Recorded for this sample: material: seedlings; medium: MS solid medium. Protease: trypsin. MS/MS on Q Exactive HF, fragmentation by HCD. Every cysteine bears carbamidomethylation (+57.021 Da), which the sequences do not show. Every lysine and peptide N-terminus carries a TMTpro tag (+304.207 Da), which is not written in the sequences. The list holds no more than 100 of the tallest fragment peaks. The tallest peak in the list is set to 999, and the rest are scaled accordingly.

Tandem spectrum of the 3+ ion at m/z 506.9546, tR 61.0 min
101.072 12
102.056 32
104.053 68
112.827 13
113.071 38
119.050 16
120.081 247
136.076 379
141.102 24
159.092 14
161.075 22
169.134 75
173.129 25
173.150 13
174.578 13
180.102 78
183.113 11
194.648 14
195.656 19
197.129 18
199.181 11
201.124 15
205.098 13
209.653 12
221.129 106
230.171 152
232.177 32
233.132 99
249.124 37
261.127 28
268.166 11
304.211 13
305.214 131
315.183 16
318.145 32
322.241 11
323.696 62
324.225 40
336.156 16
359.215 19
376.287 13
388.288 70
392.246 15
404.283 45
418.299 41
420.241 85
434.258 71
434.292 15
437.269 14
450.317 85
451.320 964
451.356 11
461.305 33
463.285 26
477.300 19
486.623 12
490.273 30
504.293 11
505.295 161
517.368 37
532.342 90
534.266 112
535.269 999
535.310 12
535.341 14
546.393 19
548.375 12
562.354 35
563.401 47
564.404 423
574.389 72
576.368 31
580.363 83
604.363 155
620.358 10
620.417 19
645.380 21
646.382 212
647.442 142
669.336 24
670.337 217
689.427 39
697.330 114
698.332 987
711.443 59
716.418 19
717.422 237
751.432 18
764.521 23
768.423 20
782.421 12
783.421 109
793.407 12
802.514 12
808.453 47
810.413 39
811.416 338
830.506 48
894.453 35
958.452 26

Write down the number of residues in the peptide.
Length: 8 residues.

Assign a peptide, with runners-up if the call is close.
EAVFGMEK, probability 99%

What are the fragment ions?
- 451.320: y1
- 580.363: y2
- 768.423: y4
- 434.258: b1
- 505.295: b2
- 604.363: b3
- 751.432: b4
- 808.453: b5
- 434.292: y1-NH3
- 562.354: y2-H2O
- 477.300: a2
- 576.368: a3
- 102.056: immonium E
- 104.053: immonium M
- 120.081: immonium F
- 305.214: tag ion